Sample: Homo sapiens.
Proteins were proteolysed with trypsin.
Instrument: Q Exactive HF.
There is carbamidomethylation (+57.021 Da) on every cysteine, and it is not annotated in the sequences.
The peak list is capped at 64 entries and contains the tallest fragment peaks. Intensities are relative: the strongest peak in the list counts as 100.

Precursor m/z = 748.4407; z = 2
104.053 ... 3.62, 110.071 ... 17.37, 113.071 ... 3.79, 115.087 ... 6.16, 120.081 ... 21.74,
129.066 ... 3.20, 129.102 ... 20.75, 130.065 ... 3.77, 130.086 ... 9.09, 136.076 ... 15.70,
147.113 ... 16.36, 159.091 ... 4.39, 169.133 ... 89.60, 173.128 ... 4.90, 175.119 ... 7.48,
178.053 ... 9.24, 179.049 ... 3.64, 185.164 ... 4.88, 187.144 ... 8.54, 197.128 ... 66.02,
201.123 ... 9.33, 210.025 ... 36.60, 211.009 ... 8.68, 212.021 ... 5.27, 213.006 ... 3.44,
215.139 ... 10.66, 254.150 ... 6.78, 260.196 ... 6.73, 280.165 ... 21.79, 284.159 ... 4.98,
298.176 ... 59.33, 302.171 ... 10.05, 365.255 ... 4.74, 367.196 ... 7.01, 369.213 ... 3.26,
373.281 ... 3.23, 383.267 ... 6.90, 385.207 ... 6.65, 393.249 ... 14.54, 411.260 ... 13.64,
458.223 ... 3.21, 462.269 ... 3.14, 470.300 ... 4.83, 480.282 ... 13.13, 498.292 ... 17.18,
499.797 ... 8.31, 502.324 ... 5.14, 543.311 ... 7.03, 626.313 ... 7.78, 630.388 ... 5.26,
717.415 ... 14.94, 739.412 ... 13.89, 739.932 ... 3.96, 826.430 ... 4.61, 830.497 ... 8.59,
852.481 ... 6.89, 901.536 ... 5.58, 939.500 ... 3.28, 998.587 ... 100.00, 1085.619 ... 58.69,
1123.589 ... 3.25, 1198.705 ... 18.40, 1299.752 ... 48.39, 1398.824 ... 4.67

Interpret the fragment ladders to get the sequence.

The 2+ precursor ion, m/z 748.4407, has neutral mass 1494.867 Da.

y ions, from the C-terminus, starting at water plus a proton (19.018):
y1 147.113: +128.095 = K
y2 260.196: +113.083 = L/I
y3 373.281: +113.085 = L/I
y4 502.324: +129.043 = E
y5 630.388: +128.064 = Q
y6 717.415: +87.027 = S
y7 830.497: +113.082 = L/I
y8 901.536: +71.039 = A
y9 998.587: +97.051 = P
y10 1085.619: +87.032 = S
y11 1198.705: +113.086 = L/I
y12 1299.752: +101.047 = T
y13 1398.824: +99.072 = V
Whole peptide (MH+) minus the last y ion: 97.05 = P

Take a proton (1.007) as the start and read the b series from the N-terminus:
b2 197.128: +196.121 = possibly P + V
b3 298.176: +101.048 = T
b4 411.260: +113.084 = L/I
b5 498.292: +87.032 = S
b 1123.589: +625.297 = a gap that this step does not resolve
Gap between the last b ion and the whole peptide (MH+, less water): 354.27 = a gap that this step does not resolve

Peptide matched to the spectrum: PVTLSPALSQELLK, computed mass 1494.866 Da. These steps cannot tell L from I.

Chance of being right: 99%
Matched peaks: y9 = 998.587, a2 = 169.133, b2 = 197.128, b3 = 298.176, y10 = 1085.619, y12 = 1299.752, b3-H2O = 280.165, y1-H2O = 129.102, y11 = 1198.705, b5 = 498.292, y1 = 147.113, y6 = 717.415, b4-H2O = 393.249, b4 = 411.260, b5-H2O = 480.282, int TL = 215.139, int TLS = 302.171, int VT = 201.123, y1-NH3 = 130.086, y7 = 830.497, int TL-CO = 187.144, y9 2+ = 499.797, int PALSQE = 626.313, y10 2+ = 543.311, a4 = 383.267, y2 = 260.196, y8 = 901.536, y5 = 630.388, y4 = 502.324, int TLS-H2O = 284.159, int VT-CO = 173.128, a5 = 470.300, y13 = 1398.824, precursor-NH3 2+ = 739.932, int LSPA = 369.213, b11 = 1123.589, y3 = 373.281, int LSQE = 458.223